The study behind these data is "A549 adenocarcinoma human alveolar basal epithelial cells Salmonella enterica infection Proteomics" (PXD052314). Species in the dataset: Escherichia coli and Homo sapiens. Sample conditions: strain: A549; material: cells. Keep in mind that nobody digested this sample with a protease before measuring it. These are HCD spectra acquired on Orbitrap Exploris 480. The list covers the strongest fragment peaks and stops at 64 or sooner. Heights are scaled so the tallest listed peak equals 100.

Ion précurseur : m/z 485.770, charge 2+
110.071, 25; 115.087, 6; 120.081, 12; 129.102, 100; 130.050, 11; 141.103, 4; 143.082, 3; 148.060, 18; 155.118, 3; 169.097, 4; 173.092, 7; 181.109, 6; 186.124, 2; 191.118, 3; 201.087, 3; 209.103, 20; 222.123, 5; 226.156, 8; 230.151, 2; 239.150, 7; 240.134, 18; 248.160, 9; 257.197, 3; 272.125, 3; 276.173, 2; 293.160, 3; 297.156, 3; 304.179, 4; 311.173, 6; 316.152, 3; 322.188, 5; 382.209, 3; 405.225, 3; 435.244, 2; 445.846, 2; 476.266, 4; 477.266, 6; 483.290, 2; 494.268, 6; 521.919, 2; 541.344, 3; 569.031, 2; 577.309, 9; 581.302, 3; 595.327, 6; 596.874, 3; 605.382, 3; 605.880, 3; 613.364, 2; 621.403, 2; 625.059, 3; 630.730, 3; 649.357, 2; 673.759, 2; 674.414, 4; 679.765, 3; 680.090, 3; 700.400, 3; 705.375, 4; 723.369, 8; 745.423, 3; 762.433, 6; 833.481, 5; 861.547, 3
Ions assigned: 110.071 = Imm-H; 181.109 = a2; 209.103 = b2; 230.151 = y2-H2O; 248.160 = y2; 304.179 = b3-H2O; 322.188 = b3; 405.225 = b4-H2O; 476.266 = b5-H2O; 477.266 = y4; 494.268 = b5; 577.309 = b6-H2O; 595.327 = b6; 649.357 = y6; 705.375 = b7-H2O; 723.369 = b7; 745.423 = y7-NH3; 762.433 = y7; 833.481 = y8
Match: HAITATQKT
Probability correct: 99%
Modified residues: none
Formula: C41H71N13O14
Calculated mass: 969.5243 Da
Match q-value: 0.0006
Protein's organism: Homo sapiens
Neutral mass: 969.525 Da